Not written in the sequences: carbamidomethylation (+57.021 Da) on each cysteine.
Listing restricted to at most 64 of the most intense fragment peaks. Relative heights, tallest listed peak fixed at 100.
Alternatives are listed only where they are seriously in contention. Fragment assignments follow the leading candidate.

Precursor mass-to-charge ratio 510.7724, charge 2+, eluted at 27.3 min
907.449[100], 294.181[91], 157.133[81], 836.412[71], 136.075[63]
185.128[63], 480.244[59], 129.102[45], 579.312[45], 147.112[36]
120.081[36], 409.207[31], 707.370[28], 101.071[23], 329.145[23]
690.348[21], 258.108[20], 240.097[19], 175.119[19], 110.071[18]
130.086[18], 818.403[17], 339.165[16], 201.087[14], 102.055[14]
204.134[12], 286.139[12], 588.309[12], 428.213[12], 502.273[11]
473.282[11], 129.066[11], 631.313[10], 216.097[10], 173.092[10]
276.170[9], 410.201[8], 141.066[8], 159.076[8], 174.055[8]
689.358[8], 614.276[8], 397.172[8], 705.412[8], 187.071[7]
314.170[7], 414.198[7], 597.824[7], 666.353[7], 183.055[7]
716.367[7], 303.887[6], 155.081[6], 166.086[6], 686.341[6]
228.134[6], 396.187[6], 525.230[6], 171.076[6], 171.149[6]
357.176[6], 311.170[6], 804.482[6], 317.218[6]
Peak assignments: y1 +K 147.112, y2 +F 294.181, y3 +D 409.207, y4 +A 480.244, y5 +V 579.312, y6 +Q 707.370, y7 +E 836.412, y8 +A 907.449, b2 +IA 185.128, b3 +E 314.170, y1-H2O 129.102, y1-NH3 130.086, y2-H2O 276.170, y6-H2O 689.358, y6-NH3 690.348, y7-H2O 818.403, y7-NH3++ 410.201, a2 157.133, internal AD-CO 159.076, internal AE-CO 173.092, internal AD 187.071, internal AE 201.087, internal QV 228.134, internal EQ-H2O 240.097, internal EQ 258.108, internal VAD 286.139, internal AEQ 329.145, internal EQV-H2O 339.165, internal EQV 357.176, internal QVAD 414.198, internal AEQV 428.213, imm. Q 101.071, imm. E 102.055, imm. F 120.081
Likeliest peptide: IAEQVADFK [99%]
Mods: none
Chemical formula: C46H73N11O15
Monoisotopic mass: 1019.5288 Da
Precursor error: +1.5 ppm
Bonds covered: 8 of 8
Protein: Catenin alpha-3 (CTNNA3, Q9UI47)
Protein positions: 673-681
Organism: Homo sapiens
Order not shown by the fragments: none

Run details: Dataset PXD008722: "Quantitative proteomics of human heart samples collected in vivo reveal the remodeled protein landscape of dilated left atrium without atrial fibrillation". The analysed material came from Homo sapiens. Sample details: material: right atrium biopsy; clinical group: mitral valve regurgitation; fraction: 12. Peptides were produced with trypsin as the protease. Spectra were acquired by HCD fragmentation; the instrument was Q Exactive.